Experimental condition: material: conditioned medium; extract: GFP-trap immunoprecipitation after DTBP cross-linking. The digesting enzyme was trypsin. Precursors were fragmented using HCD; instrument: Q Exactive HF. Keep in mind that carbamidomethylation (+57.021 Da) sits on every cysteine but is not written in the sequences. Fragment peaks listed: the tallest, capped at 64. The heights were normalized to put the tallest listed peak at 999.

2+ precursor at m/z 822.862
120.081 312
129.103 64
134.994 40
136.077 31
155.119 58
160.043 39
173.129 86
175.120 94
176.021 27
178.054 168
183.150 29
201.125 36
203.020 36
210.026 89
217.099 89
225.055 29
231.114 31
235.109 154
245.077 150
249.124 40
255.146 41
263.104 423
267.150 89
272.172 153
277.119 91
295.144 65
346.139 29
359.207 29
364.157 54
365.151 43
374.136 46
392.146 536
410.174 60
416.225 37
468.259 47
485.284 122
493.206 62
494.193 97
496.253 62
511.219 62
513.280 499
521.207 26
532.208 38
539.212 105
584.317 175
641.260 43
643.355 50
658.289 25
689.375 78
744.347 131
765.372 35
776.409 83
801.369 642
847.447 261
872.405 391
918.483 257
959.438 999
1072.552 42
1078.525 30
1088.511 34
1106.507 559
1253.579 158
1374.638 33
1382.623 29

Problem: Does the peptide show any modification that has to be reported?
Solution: None to report.

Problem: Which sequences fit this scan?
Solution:
1) FDEFFSAGCAPGSPR 99%

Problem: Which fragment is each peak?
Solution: imm. F (120.081) | y1 (175.120) | a2 (235.109) | internal-DE (245.077) | internal-EF-CO (249.124) | y2-NH3 (255.146) | b2 (263.104) | internal-FF-CO (267.150) | y2 (272.172) | internal-EF (277.119) | internal-FF (295.144) | y3 (359.207) | b3-H2O (374.136) | b3 (392.146) | y4 (416.225) | y5-NH3 (496.253) | a4 (511.219) | y5 (513.280) | b4-H2O (521.207) | b4 (539.212) | y6 (584.317) | y7 (744.347) | y8 (801.369) | y9 (872.405) | y10 (959.438) | y11 (1106.507) | y12 (1253.579) | y13 (1382.623)

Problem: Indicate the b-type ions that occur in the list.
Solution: b2, b3 and b4.